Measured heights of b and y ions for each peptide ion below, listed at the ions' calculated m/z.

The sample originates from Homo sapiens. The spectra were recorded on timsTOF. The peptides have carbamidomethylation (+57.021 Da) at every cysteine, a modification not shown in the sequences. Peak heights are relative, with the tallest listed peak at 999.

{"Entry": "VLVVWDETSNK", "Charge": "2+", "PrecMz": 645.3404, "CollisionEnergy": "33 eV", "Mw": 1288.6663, "mz": [213.160, 261.156, 312.228, 348.188, 411.297, 449.235, 578.278, 597.376, 693.305, 712.403, 841.445, 879.384, 978.453, 1029.525, 1077.521, 1190.605], "I": [487, 251, 329, 326, 187, 297, 216, 258, 84, 161, 303, 999, 570, 245, 245, 377], "label": ["b2", "y2", "b3", "y3", "b4", "y4", "y5", "b5", "y6", "b6", "b7", "y7", "y8", "b9", "y9", "y10"]}

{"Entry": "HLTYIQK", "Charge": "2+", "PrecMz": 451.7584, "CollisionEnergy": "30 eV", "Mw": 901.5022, "mz": [251.150, 275.171, 352.198, 388.255, 515.261, 551.319, 628.345, 652.366, 756.404, 765.451], "I": [999, 731, 865, 602, 793, 407, 237, 711, 350, 608], "label": ["b2", "y2", "b3", "y3", "b4", "y4", "b5", "y5", "b6", "y6"]}

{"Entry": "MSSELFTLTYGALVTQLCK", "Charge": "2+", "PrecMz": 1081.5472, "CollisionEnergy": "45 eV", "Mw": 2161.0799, "mz": [307.143, 420.228, 435.154, 548.238, 548.286, 649.334, 695.307, 748.402, 796.355, 861.486, 909.439, 932.523, 989.545, 1010.486, 1152.608, 1230.571, 1253.656, 1301.608, 1366.740, 1414.692, 1467.788, 1513.761, 1614.856], "I": [432, 367, 323, 276, 287, 352, 178, 316, 378, 999, 167, 269, 726, 440, 327, 113, 480, 396, 142, 149, 211, 138, 113], "label": ["y2", "y3", "b4", "b5", "y4", "y5", "b6", "y6", "b7", "y7", "b8", "y8", "y9", "b9", "y10", "b11", "y11", "b12", "y12", "b13", "y13", "b14", "y14"]}